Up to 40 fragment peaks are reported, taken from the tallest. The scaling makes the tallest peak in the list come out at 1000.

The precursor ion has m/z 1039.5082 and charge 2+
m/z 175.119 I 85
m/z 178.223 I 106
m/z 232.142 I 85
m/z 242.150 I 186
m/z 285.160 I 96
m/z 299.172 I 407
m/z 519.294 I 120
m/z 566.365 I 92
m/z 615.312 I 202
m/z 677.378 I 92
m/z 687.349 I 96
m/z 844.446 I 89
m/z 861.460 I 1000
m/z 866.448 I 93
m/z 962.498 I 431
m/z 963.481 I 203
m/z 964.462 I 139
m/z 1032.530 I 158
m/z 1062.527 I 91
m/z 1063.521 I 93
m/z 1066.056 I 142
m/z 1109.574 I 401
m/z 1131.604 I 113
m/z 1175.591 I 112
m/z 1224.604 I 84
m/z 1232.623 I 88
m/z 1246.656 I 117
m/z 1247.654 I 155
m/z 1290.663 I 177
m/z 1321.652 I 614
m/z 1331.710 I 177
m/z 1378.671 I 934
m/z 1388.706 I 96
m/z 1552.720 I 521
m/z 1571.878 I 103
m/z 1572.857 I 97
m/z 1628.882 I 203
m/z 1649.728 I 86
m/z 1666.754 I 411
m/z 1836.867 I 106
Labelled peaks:
175.119	y1
232.142	y2
677.378	y6
861.460	y8
962.498	y9
1109.574	y10
1224.604	y11
1321.652	y12
1378.671	y13
1552.720	y14
1666.754	y15
1836.867	y17
242.150	b2
299.172	b3
1649.728	y15-17
Candidate: LQGINC(+71.04)GPDFTPSFANLGR (90%)
Chemical formula: C91H140N26O28S
Mass error: -1.6 ppm
Matched intensity: 63%
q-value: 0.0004
From protein: Eukaryotic translation initiation factor 4 gamma 1 (EIF4G1, Q04637)
Residues the ladder does not order: L1-Q2, P12-S13, F14-L17

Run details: Organism: Homo sapiens. Protease used: trypsin. These are HCD spectra acquired on Orbitrap Fusion Lumos.